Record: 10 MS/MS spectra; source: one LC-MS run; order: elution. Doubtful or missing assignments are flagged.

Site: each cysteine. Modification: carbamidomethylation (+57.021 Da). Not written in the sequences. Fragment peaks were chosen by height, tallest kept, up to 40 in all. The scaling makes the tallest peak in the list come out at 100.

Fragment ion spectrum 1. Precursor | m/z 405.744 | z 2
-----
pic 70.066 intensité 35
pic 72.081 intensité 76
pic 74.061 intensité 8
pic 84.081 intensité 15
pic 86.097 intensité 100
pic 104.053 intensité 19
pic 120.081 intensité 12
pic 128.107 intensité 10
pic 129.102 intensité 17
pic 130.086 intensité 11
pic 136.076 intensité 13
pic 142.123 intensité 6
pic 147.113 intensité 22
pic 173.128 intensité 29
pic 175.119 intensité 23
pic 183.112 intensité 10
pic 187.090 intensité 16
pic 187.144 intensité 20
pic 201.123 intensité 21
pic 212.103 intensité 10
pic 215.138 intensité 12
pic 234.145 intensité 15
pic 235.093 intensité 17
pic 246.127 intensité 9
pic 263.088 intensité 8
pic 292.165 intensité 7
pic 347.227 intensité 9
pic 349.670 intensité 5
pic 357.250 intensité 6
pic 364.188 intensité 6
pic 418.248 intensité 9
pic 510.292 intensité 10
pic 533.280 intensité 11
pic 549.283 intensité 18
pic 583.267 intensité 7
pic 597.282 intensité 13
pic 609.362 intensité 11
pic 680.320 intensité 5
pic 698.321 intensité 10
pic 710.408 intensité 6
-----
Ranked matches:
1. VTVYLSK selected as M+1, 99%
Share of listed intensity explained: 57%
Precursor neutral mass: 809.473 Da (M+1 peak)
Peak annotations:
imm(L/I) 86.097
imm(V) 72.081
a2 173.128
y1 147.113
b2 201.123
y1-H2O 129.102
imm(K-NH3) 84.081
y2 234.145
imm(Y) 136.076
y5 609.362
y1-NH3 130.086
b2-H2O 183.112
y4 510.292
y3 347.227
imm(T) 74.061
y6 710.408
internal TVY 364.188

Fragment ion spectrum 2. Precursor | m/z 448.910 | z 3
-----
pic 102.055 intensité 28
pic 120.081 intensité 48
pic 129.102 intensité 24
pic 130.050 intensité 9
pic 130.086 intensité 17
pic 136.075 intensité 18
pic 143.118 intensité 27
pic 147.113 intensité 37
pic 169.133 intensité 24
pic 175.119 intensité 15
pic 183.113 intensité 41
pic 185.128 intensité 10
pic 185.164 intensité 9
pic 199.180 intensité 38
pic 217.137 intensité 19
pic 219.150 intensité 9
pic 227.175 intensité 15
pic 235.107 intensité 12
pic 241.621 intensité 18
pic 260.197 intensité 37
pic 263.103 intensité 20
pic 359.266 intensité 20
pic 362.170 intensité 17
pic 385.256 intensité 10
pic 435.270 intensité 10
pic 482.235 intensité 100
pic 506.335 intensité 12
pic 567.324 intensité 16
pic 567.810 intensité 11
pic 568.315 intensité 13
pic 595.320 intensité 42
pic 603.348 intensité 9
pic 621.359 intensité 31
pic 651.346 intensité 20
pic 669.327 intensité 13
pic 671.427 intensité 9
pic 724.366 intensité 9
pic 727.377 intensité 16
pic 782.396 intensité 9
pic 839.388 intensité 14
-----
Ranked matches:
1. E[Dehydrated]VDRLEDFVLK, 45%
2. EVD[Dehydrated]RLEDFVLK, 25%
3. EVDRLE[Dehydrated]DFVLK, 5%
4. EVDRLED[Dehydrated]FVLK, 5%
Same sequence; the site is what is uncertain.
Precursor neutral mass: 1343.708 Da
Peak annotations (first sequence):
b4 482.235
imm(F) 120.081
b5 595.320
a2 183.113
y1 147.113
y2 260.197
y5 621.359
imm(E) 102.055
y1-H2O 129.102
internal DF 263.103
y3 359.266
b4++ 241.621
y1-NH3 130.086
internal DFV 362.170
a5 567.324
b7 839.388
y9++ iso1 568.315
y4 506.335
internal DF-CO 235.107
y9++ 567.810
b6 724.366
y5-H2O 603.348

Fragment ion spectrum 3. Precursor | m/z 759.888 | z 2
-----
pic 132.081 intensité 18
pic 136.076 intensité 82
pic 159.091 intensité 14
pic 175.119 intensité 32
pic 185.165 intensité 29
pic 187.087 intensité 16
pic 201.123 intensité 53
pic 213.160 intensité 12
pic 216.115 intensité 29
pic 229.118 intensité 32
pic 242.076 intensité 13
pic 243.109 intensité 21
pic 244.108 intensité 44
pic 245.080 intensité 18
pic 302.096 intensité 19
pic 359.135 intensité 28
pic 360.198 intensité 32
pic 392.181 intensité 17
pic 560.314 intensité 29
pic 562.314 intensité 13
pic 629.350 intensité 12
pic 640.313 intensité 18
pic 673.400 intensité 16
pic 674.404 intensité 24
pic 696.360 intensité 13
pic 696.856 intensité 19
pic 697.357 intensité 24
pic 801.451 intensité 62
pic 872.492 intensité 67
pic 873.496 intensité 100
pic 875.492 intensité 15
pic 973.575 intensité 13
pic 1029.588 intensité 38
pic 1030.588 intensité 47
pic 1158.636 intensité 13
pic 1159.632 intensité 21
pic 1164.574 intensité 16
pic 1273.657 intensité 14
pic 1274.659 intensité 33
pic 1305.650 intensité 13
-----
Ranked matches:
1. GWDEGVAQLSIGQR selected as M+3, 99%
Share of listed intensity explained: 44%
Precursor neutral mass: 1517.761 Da (M+3 peak)
Peak annotations:
y8 iso1 873.496
y8 872.492
y7 801.451
b2 244.108
y1 175.119
y3 360.198
y5 560.314
a2 216.115
b3 359.135
y6 iso1 674.404
internal DEG 302.096
y6 673.400
imm(W) 159.091

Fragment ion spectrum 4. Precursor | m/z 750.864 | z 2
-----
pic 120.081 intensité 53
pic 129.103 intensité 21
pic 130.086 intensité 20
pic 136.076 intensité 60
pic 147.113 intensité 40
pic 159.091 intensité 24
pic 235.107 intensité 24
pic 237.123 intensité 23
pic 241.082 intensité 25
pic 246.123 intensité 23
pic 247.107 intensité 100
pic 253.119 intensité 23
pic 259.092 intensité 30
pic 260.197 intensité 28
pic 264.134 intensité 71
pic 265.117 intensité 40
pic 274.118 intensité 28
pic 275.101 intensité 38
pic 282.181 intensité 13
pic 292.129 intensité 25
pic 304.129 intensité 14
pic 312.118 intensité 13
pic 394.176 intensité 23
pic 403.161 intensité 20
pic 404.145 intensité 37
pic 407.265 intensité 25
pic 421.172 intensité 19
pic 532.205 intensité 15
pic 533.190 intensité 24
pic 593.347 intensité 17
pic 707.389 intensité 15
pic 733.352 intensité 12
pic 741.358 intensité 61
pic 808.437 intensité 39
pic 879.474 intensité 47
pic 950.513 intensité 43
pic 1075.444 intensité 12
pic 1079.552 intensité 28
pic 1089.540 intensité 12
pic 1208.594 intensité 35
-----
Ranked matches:
1. QYEEAATNWFIK selected as M+1, 99%
Share of listed intensity explained: 74%
Precursor neutral mass: 1499.713 Da (M+1 peak)
Peak annotations:
a2 264.134
precursor-H2O++ 741.358
imm(Y) 136.076
imm(F) 120.081
y7 879.474
y8 950.513
y1 147.113
y6 808.437
b2-NH3 275.101
b3-NH3 404.145
y10 1208.594
internal EE 259.092
y2 260.197
y9 1079.552
b2-H2O 274.118
b2 292.129
internal EE-H2O 241.082
y3 407.265
imm(W) 159.091
b4-NH3 533.190
y1-H2O 129.103
b3-H2O 403.161
y1-NH3 130.086
b3 421.172
y4 593.347
y5 707.389
b4-H2O 532.205
b9-H2O 1075.444

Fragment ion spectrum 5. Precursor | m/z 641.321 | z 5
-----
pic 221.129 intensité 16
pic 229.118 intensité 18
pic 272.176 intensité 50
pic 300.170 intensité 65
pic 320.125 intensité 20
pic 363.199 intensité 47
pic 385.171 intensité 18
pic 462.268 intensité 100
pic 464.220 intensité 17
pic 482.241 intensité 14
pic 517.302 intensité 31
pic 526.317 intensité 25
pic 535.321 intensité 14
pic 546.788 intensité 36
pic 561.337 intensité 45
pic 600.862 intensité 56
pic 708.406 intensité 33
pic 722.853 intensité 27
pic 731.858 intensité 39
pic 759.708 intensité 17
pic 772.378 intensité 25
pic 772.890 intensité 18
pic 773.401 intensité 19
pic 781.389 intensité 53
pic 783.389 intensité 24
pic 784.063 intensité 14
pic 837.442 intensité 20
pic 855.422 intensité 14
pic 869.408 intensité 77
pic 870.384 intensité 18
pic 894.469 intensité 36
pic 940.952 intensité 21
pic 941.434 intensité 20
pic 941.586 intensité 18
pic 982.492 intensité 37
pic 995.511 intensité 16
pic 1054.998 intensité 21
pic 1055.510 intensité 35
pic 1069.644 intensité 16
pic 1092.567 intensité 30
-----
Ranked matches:
1. TDKHPPKNWGDVSVFGDLDPTGEFVVSTR selected as M+2, 90%
Share of listed intensity explained: 54%
Precursor neutral mass: 3201.569 Da (M+2 peak)
Peak annotations:
y4 462.268
b14++ 781.389
y3 363.199
y5 561.337
b13++ 731.858
y8 894.469
y10++ 546.788
y6 708.406
y10 1092.567
b13-H2O++ 722.853
b14-H2O++ 772.378
b19++ 1054.998
b17++ 940.952
internal FGD 320.125
y7 837.442
internal PTGE 385.171
b14-NH3++ 772.890
internal DL 229.118
b4-H2O 464.220
y9 995.511
b4 482.241

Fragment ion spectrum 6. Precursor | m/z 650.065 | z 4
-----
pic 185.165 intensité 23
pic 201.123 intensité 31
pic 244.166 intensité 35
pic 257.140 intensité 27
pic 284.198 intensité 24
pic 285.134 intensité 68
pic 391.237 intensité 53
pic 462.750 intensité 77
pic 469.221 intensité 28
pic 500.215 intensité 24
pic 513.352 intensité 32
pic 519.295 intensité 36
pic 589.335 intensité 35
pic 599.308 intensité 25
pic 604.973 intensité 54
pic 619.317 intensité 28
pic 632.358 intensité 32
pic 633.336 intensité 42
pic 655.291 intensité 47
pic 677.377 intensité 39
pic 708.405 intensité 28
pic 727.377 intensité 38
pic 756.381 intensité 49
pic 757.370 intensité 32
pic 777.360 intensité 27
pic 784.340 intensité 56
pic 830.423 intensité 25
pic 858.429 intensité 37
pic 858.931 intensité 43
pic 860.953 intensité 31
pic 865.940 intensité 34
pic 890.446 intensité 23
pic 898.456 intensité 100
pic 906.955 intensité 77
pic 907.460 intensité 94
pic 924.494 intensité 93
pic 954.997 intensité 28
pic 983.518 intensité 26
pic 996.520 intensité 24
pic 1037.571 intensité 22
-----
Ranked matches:
1. HFPSWEPGFWDNLSDIRDHIK selected as M+1, 90%
Share of listed intensity explained: 41%
Precursor neutral mass: 2596.231 Da (M+1 peak)
Peak annotations:
y15++ iso1 907.460
y15++ 906.955
b2 285.134
b6 784.340
y15+++ 604.973
y6++ 391.237
y12++ 756.381
b5 655.291
y14++ iso1 858.931
y14++ 858.429
b4 469.221
a2 257.140
y8 983.518
internal PSWE 500.215

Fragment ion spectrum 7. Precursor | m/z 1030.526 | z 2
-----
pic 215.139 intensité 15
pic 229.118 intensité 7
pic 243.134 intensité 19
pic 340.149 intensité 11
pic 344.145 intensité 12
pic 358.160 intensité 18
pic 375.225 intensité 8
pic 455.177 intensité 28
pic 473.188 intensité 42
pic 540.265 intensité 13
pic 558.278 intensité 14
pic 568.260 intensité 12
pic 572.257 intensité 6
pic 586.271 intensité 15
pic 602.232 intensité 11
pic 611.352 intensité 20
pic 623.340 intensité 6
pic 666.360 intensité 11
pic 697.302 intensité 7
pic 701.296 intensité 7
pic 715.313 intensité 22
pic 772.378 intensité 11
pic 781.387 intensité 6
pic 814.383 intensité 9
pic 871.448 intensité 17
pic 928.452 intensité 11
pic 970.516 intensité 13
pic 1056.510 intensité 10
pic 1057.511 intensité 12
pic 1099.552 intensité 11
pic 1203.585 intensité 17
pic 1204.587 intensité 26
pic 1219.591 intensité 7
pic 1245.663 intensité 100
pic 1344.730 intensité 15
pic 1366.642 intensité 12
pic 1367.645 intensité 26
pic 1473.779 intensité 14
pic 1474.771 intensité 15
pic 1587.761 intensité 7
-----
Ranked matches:
1. ELDDIEVPNFYIHVVEK selected as M+1, 99%
Share of listed intensity explained: 65%
Precursor neutral mass: 2059.037 Da (M+1 peak)
Peak annotations:
y10 1245.663
b4 473.188
b4-H2O 455.177
b6 715.313
y5 611.352
b2 243.134
b3 358.160
a2 215.139
y12 iso1 1474.771
y11 1344.730
b5 586.271
a5 558.278
y12 1473.779
internal LDD 344.145
b5-H2O 568.260
internal PNFYIH 772.378
b3-H2O 340.149
b7 814.383
y3 375.225
internal LD 229.118
b6-H2O 697.302
y10++ 623.340

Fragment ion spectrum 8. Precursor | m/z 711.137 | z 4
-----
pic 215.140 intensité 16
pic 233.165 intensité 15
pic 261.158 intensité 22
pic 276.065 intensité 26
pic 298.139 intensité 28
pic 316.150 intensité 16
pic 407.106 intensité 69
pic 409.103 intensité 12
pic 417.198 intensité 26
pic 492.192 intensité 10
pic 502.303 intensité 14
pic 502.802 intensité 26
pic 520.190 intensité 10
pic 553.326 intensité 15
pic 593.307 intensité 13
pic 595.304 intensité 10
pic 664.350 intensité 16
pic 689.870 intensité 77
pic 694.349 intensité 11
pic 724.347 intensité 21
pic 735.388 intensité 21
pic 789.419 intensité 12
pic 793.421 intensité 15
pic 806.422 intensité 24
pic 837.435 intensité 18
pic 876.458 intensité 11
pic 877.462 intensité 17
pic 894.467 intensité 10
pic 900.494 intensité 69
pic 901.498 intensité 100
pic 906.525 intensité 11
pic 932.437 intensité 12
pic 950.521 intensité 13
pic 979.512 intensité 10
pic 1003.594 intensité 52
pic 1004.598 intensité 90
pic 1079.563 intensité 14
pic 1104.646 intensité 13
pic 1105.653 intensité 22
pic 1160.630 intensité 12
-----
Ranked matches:
1. DTHIINVTVTGIPTPPQGPLQVSDVNK selected as M+1, 60%
Precursor neutral mass: 2840.519 Da (M+1 peak)
Peak annotations:
y13++ 689.870
y2 261.158
b8-H2O iso1 877.462
b7 793.421
y7 789.419
b6 694.349
b8-H2O 876.458
b8 894.467

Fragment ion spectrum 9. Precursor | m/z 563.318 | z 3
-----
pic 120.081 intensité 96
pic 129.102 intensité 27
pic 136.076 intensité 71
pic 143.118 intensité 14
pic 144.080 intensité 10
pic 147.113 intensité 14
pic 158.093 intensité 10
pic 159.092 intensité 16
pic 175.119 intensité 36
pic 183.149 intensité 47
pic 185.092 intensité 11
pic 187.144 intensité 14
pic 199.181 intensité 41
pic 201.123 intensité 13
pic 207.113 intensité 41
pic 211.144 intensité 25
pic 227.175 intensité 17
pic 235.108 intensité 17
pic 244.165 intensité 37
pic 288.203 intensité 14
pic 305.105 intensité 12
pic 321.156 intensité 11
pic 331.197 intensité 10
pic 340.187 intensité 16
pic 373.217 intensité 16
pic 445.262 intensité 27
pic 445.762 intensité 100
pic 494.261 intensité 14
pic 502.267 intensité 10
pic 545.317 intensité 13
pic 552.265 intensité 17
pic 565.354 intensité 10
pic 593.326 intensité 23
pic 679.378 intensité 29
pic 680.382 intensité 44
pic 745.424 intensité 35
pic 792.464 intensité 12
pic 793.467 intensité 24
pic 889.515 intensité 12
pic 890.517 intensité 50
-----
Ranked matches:
1. LLPDPLEYPYLQPK selected as M+2, 55%
Precursor neutral mass: 1686.932 Da (M+2 peak)
Peak annotations:
imm(Y) 136.076
a2 199.181
y2 244.165
y6 745.424
y1-H2O 129.102
internal PDPLE 552.265
b2 227.175
internal PLE 340.187
y6++ 373.217
y1 147.113
internal PYLQ 502.267

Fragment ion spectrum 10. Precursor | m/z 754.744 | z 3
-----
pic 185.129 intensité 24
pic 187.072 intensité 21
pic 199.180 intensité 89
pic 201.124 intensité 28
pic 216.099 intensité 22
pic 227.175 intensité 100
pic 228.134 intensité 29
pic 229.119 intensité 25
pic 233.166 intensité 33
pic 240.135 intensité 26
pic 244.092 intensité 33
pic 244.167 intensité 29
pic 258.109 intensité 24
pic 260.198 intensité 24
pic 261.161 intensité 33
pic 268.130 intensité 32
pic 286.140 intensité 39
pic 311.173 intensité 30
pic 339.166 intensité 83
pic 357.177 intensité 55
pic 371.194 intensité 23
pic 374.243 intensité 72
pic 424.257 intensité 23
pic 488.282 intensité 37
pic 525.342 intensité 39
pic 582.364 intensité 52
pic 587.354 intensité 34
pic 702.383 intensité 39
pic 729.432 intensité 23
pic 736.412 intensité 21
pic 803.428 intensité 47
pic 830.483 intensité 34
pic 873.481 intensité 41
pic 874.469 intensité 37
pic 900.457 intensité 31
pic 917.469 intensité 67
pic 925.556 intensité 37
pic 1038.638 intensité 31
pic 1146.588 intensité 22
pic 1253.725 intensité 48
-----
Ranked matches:
1. LLFLEQELQDLNTDVNNLK selected as M+3, 90%
Share of listed intensity explained: 43%
Precursor neutral mass: 2261.210 Da (M+3 peak)
Peak annotations:
b2 227.175
a2 199.180
b3 374.243
y8 917.469
internal LQD 357.177
y7 803.428
b7 873.481
y6 702.383
y4 488.282
y5 587.354
y8-NH3 900.457
y2 260.198
internal LEQ 371.194

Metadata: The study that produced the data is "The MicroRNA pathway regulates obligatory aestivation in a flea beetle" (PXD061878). The biological material was derived from Psylliodes chrysocephalus. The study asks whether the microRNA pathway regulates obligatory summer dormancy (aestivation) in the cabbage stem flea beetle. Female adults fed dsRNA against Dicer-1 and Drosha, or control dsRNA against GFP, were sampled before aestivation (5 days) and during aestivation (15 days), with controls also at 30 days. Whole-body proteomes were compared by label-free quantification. Sample conditions: material: whole body, adult females (pool of 4). The digesting enzyme was trypsin. Acquisition details: instrument Q Exactive, fragmentation HCD.